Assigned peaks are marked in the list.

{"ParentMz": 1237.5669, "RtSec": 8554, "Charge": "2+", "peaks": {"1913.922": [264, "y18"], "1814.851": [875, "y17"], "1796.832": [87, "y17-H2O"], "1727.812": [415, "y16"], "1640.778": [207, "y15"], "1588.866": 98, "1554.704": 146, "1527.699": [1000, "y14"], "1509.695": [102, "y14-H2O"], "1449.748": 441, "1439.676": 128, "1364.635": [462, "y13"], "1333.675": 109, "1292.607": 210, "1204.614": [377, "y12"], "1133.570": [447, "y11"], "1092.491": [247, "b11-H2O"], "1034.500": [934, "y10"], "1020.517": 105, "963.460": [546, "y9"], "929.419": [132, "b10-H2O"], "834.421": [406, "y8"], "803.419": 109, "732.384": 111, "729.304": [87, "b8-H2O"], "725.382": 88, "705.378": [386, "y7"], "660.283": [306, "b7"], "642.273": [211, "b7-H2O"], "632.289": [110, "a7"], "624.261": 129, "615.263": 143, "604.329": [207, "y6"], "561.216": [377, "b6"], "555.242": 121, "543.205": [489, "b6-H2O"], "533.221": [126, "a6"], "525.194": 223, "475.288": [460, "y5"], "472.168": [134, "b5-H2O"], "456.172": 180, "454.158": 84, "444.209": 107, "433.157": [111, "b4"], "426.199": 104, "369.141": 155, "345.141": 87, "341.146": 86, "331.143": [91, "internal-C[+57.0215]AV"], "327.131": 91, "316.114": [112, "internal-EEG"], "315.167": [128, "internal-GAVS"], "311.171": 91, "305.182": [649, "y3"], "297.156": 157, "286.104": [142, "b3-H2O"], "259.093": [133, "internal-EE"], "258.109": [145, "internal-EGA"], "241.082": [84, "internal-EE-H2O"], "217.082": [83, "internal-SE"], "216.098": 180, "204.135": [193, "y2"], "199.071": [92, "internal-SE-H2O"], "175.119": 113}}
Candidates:
* SSEEGAVSSIYC[+57.0215]AVAEETEGITGK (prob. 99%)
PTMs: carbamidomethylation on C12
Chemical formula: C102H164N26O43S
Theoretical neutral mass: 2473.1166 Da
Intensity explained: 76%
Bond coverage: 17 of 23
Stretches of unproven order: S1-E4, G5-A6, G20-I21, G23-K24

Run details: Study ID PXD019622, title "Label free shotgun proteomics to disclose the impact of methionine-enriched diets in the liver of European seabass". In terms of species, the sample is from Dicentrarchus labrax. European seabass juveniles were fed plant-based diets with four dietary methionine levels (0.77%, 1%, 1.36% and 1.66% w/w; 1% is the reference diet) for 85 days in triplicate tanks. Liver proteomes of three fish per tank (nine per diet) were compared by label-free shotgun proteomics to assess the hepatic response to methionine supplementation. Conditions of this sample: material: liver; time: 85 days of feeding. The peptides come from proteins digested with trypsin. Analysis was carried out on Q Exactive.